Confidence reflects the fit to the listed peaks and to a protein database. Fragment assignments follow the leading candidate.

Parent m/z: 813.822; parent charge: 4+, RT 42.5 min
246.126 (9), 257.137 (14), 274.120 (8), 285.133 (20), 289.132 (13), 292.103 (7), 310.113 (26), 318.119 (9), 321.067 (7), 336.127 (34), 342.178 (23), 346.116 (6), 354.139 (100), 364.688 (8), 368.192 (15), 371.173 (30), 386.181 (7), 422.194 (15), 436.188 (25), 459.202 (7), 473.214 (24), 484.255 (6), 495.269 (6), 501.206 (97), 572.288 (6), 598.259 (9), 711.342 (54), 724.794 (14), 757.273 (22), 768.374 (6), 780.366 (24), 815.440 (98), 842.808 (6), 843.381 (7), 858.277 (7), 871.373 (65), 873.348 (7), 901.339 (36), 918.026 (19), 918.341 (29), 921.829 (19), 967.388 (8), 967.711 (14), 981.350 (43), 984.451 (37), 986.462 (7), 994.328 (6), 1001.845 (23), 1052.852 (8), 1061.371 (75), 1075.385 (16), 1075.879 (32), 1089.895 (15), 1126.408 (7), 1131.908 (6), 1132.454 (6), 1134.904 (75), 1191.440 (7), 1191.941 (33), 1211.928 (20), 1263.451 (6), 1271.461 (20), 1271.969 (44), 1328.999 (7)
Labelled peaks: y14++ 901.339, y15++ +C[Carbamidomethyl] 981.350, y16++ +C[Carbamidomethyl] 1061.371, y17++ +F 1134.904, y18++ +I 1191.440, y19++ +C[Carbamidomethyl] 1271.461, y21+++ +PI 918.026, b3 +DTH 354.139, b4 +F 501.206, b5 +P 598.259, b6 +I 711.342, b7 +C[Carbamidomethyl] 871.373, b7++ 436.188, b8 +I 984.451, y16-NH3++ 1052.852, b3-H2O 336.127, a4 473.214, a7 843.381, internal-IC[Carbamidomethyl]-CO 246.126, internal-HF-CO 257.137, internal-IC[Carbamidomethyl] 274.120, internal-HF 285.133, internal-KC[Carbamidomethyl] 289.132, internal-C[Carbamidomethyl]C[Carbamidomethyl] 321.067, internal-PIC[Carbamidomethyl] 371.173, internal-THF 386.181, internal-PIC[Carbamidomethyl]I 484.255, internal-HFPI 495.269, y19++ iso1 1271.969
Leading candidate: DTHFPIC[Carbamidomethyl]IFC[Carbamidomethyl]C[Carbamidomethyl]GC[Carbamidomethyl]C[Carbamidomethyl]HRSKC[Carbamidomethyl]GMC[Carbamidomethyl]C[Carbamidomethyl]KT [90%]
Chemical formula: C129H202N42O39S9 | Protein's organism: Homo sapiens | Order taken from the database: D1-H3, G12-T25

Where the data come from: The sample was prepared from Homo sapiens. Urine samples processed on a 96-well MStern blot plate were analysed by proteomics to discover urinary biomarkers of ovarian cyst. Sample conditions: material: urine; method: MStern blot, Q Exactive, 75 min gradient, DDA. These are HCD spectra.